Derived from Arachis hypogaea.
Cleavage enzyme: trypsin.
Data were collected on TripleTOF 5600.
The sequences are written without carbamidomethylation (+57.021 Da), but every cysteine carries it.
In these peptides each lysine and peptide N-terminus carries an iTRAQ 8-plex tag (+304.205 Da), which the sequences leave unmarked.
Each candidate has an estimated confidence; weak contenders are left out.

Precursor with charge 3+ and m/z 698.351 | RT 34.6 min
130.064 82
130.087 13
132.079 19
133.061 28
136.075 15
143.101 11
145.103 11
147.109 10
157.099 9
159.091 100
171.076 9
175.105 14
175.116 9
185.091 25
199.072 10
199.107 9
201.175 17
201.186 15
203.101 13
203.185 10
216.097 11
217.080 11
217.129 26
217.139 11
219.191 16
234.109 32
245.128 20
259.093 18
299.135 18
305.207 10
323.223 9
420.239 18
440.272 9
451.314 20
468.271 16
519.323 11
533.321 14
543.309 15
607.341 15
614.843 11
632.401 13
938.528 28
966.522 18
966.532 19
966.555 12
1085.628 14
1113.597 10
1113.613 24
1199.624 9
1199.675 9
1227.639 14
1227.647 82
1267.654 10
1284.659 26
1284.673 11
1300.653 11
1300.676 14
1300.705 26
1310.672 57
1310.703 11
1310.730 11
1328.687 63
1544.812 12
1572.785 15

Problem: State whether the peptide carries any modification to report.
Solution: Modifications to report: none.

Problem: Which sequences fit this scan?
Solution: YRPSSAFNTPFWTTN [99%]

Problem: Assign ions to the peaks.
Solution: 133.061 -> y1, 136.075 -> imm Y, 159.091 -> imm W, 216.097 -> y2-18, 217.080 -> y2-17, 234.109 -> y2, 468.271 -> b1, 607.341 -> b2-17, 938.528 -> a6, 966.532 -> b6, 1113.597 -> b7, 1227.639 -> b8, 1310.672 -> b9-18, 1328.687 -> b9

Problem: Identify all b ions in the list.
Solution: b1, b6, b7, b8 and b9.

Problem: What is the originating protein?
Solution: Catalase (Ahy_A08g037744, A0A445BRP0), residues 6 to 20.